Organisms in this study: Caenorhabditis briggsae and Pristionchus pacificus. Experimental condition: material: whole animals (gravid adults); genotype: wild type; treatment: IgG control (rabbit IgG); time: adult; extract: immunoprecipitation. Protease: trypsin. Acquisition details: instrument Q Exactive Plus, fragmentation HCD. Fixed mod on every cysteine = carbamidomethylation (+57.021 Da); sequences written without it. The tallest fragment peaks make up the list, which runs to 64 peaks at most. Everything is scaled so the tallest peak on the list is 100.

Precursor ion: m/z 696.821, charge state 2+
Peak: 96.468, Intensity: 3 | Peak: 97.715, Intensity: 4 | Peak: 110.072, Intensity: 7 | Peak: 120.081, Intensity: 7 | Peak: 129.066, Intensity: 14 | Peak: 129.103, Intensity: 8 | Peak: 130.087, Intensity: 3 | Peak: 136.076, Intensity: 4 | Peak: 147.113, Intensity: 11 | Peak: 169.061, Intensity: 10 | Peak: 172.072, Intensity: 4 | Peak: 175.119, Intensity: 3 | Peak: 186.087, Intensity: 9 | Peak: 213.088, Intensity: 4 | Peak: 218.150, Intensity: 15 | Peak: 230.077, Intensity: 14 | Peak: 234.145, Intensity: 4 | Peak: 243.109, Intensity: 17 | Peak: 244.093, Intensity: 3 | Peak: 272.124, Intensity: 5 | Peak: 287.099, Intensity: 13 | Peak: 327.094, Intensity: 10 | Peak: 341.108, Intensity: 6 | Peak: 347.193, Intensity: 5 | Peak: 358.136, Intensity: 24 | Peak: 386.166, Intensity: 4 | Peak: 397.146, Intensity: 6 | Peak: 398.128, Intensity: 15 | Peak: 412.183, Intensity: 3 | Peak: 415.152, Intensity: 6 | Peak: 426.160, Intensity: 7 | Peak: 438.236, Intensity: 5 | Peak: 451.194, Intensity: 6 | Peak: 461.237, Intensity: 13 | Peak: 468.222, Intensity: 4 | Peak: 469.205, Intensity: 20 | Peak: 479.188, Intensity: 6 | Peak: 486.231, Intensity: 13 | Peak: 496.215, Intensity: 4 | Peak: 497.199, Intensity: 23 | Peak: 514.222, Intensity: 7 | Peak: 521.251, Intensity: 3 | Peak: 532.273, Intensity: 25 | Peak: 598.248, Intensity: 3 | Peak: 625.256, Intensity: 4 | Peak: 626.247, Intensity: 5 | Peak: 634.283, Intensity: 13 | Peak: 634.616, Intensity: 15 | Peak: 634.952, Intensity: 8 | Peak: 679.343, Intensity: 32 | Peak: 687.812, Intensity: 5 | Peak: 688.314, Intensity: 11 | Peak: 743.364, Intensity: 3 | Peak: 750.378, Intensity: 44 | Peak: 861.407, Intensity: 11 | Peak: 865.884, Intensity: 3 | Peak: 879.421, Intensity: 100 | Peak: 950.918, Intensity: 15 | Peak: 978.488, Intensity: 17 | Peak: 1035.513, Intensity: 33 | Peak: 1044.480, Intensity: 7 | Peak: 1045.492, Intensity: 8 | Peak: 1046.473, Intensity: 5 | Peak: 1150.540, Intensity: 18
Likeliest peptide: AGNDGVEAFANEAK (confidence 0.99)
Modifications: none | Molecular formula: C58H89N17O23 | Calculated monoisotopic mass: 1391.6317 Da | Bond coverage: 12 of 13 | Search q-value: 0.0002 | Source protein: Staphylococcal nuclease domain-containing protein 1 (WBGene00092442, A0A2A6B5U6) | Position in protein: 753-766 | Organism: Pristionchus pacificus | Order taken from the database: A1-G2
Explained peaks:
Peak: 96.468, Intensity: 3 unassigned | Peak: 97.715, Intensity: 4 unassigned | Peak: 110.072, Intensity: 7 unassigned | Peak: 120.081, Intensity: 7 F immonium | Peak: 129.066, Intensity: 14 b2 | Peak: 129.103, Intensity: 8 y1-H2O | Peak: 130.087, Intensity: 3 y1-NH3 | Peak: 136.076, Intensity: 4 unassigned | Peak: 147.113, Intensity: 11 y1 | Peak: 169.061, Intensity: 10 unassigned | Peak: 172.072, Intensity: 4 int. GN | Peak: 175.119, Intensity: 3 unassigned | Peak: 186.087, Intensity: 9 int. AN | Peak: 213.088, Intensity: 4 unassigned | Peak: 218.150, Intensity: 15 y2 | Peak: 230.077, Intensity: 14 int. ND | Peak: 234.145, Intensity: 4 unassigned | Peak: 243.109, Intensity: 17 b3 | Peak: 244.093, Intensity: 3 int. NE | Peak: 272.124, Intensity: 5 int. DGV | Peak: 287.099, Intensity: 13 int. GND | Peak: 327.094, Intensity: 10 unassigned | Peak: 341.108, Intensity: 6 b4-NH3 | Peak: 347.193, Intensity: 5 y3 | Peak: 358.136, Intensity: 24 b4 | Peak: 386.166, Intensity: 4 int. NDGV | Peak: 397.146, Intensity: 6 b5-H2O | Peak: 398.128, Intensity: 15 b5-NH3 | Peak: 412.183, Intensity: 3 unassigned | Peak: 415.152, Intensity: 6 unassigned | Peak: 426.160, Intensity: 7 unassigned | Peak: 438.236, Intensity: 5 unassigned | Peak: 451.194, Intensity: 6 unassigned | Peak: 461.237, Intensity: 13 y4 | Peak: 468.222, Intensity: 4 unassigned | Peak: 469.205, Intensity: 20 unassigned | Peak: 479.188, Intensity: 6 unassigned | Peak: 486.231, Intensity: 13 a6 | Peak: 496.215, Intensity: 4 b6-H2O | Peak: 497.199, Intensity: 23 b6-NH3 | Peak: 514.222, Intensity: 7 b6 | Peak: 521.251, Intensity: 3 unassigned | Peak: 532.273, Intensity: 25 y5 | Peak: 598.248, Intensity: 3 unassigned | Peak: 625.256, Intensity: 4 b7-H2O | Peak: 626.247, Intensity: 5 b7-NH3 | Peak: 634.283, Intensity: 13 unassigned | Peak: 634.616, Intensity: 15 unassigned | Peak: 634.952, Intensity: 8 unassigned | Peak: 679.343, Intensity: 32 y6 | Peak: 687.812, Intensity: 5 precursor-H2O²⁺ | Peak: 688.314, Intensity: 11 precursor-NH3²⁺ | Peak: 743.364, Intensity: 3 unassigned | Peak: 750.378, Intensity: 44 y7 | Peak: 861.407, Intensity: 11 y8-H2O | Peak: 865.884, Intensity: 3 unassigned | Peak: 879.421, Intensity: 100 y8 | Peak: 950.918, Intensity: 15 unassigned | Peak: 978.488, Intensity: 17 y9 | Peak: 1035.513, Intensity: 33 y10 | Peak: 1044.480, Intensity: 7 unassigned | Peak: 1045.492, Intensity: 8 unassigned | Peak: 1046.473, Intensity: 5 unassigned | Peak: 1150.540, Intensity: 18 y11